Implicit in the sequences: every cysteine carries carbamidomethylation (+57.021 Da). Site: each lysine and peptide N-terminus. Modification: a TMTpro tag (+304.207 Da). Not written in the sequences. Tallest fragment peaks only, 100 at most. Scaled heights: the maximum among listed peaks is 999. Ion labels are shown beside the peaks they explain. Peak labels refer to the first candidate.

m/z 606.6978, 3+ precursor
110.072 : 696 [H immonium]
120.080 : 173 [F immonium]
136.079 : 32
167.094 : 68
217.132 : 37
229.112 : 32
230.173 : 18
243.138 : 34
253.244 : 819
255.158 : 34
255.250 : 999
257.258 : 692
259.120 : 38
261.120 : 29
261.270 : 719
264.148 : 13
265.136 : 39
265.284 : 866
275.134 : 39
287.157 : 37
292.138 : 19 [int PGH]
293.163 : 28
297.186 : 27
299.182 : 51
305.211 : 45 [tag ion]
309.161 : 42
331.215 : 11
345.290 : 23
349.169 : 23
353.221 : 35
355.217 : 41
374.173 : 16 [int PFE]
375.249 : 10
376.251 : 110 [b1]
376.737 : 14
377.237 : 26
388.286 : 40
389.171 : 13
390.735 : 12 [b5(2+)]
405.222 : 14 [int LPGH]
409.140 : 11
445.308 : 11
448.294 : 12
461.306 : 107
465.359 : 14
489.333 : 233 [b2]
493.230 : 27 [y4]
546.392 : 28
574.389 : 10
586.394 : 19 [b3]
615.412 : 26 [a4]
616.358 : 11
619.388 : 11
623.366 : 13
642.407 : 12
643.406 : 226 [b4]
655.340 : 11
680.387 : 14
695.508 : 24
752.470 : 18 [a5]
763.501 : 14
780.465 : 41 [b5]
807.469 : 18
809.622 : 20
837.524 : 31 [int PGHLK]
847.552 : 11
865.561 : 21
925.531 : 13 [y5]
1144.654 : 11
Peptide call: ALPGHLKPFET (probable, 85%)
Elemental formula: C73[13C]14H138N16[15N]4O21; Precursor mass error: +1.1 ppm; Share of listed intensity explained: 24%; Bonds covered: 7 of 10; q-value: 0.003

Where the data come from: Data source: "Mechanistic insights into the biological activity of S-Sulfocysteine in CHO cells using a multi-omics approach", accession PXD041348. Sample from Cricetulus griseus. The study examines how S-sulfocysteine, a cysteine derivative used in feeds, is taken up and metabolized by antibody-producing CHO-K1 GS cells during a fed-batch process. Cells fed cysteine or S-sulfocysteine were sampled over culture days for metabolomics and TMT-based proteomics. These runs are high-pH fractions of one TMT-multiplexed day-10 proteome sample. Cleavage enzyme: trypsin. Which instrument? timsTOF Pro.